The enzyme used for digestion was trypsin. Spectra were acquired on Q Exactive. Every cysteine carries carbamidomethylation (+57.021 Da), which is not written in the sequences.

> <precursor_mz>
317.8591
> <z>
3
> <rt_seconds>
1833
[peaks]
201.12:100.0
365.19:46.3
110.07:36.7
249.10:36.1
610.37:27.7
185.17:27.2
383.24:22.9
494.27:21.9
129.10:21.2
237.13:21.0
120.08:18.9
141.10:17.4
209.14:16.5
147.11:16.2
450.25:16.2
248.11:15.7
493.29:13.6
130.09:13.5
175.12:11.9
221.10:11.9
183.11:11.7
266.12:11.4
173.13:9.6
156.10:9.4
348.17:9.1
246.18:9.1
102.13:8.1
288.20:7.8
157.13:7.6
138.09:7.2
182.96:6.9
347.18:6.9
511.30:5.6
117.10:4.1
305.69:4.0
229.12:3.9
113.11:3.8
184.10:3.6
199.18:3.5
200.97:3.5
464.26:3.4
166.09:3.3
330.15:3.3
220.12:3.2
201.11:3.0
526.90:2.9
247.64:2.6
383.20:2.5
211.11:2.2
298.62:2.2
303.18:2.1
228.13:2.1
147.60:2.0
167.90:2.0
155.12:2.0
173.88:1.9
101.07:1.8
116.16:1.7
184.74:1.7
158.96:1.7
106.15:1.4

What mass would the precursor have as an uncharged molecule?
950.555 Da [(m/z − 1.00728) × 3].

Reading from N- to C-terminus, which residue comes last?
K, that is, lysine.

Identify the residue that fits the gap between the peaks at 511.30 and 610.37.
The separation is 99.07, consistent with valine (V) at residue mass 99.07.

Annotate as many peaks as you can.
y1 +K	147.11
y2 +V	246.18
y3 +H	383.24
y4 +Q	511.30
y5 +V	610.37
y5²⁺	305.69
b2 +DL	229.12
y1-H2O	129.10
y1-NH3	130.09
y4-H2O	493.29
y4-NH3	494.27
y4-NH3²⁺	247.64
b2-H2O	211.11
a2	201.12
internal-VQH	365.19
internal-VQHV	464.26
imm. Q	101.07
imm. H	110.07

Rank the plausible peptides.
* DLIVQHVK	high

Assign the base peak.
The peak at m/z 201.12 comes from a2, that is, the first 2 residues (DL), charge 1+, minus CO.

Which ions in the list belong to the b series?
b2.

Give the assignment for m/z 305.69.
The peak at m/z 305.69 is the ion y5²⁺, which here means the last 5 residues (VQHVK), charge 2+.